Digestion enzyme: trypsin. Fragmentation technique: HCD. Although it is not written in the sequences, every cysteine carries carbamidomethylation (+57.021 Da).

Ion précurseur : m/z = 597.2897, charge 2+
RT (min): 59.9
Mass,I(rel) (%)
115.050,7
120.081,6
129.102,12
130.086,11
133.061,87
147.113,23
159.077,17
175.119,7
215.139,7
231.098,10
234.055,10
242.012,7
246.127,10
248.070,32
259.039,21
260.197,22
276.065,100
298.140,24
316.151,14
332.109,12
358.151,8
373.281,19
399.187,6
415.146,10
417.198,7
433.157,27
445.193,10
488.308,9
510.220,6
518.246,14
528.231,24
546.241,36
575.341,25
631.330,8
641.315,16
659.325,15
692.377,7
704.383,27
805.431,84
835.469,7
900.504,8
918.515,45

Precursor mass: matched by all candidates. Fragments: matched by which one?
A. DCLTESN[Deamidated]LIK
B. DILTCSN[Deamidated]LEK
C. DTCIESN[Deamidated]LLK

Choice A, DCLTESN[Deamidated]LIK. Matches (b and y ions) = 9 for A, 1 for B and 6 for C.

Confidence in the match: 0.99
Peak labels:
ion	m/z
y1-H2O	129.10
y1-NH3	130.09
y1	147.11
LT internal	215.14
TE internal	231.10
a2	248.07
y2	260.20
b2	276.07
SN[Deamidated]L-H2O internal	298.14
SN[Deamidated]L internal	316.15
ESN[Deamidated] internal	332.11
y3	373.28
TESN[Deamidated] internal	433.16
ESN[Deamidated]L internal	445.19
y4	488.31
y5	575.34
y6	704.38
y7	805.43
y8-H2O	900.50
y8	918.52